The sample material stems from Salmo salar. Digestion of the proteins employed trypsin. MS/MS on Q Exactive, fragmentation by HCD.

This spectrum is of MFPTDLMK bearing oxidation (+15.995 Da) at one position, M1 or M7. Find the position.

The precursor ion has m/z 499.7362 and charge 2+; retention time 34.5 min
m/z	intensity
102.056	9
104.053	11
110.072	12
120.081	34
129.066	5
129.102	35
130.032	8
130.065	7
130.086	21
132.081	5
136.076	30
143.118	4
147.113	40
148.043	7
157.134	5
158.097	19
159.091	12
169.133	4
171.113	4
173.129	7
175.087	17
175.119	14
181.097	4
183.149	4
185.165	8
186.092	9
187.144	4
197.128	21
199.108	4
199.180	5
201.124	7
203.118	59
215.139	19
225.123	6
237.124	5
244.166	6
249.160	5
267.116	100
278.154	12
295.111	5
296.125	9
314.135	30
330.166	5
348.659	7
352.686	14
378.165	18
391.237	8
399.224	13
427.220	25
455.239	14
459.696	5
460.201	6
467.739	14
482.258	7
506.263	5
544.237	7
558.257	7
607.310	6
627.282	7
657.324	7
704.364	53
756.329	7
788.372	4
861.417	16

Site: M1. Peptide: M[Oxidation]FPTDLMK. Supporting ion data: y2+ at 278.154, y6++ at 352.686 and y6+ at 704.364. Fit: M1, not M7.

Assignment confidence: 0.99
Peak identities:
y1+: 147.11
y2+: 278.15
y3+: 391.24
y4+: 506.26
y5+: 607.31
y6+: 704.36
y6++: 352.69
b2+: 295.11
y1-H2O+: 129.10
y1-NH3+: 130.09
b5-CH4SO+: 544.24
b6-CH4SO+: 657.32
a2+: 267.12
precursor-CH4SO++: 467.74
int PTD-H2O: 296.13
int PTD: 314.14
int TDL: 330.17
int PTDL: 427.22
int PTDLM: 558.26
immonium M: 104.05
immonium F: 120.08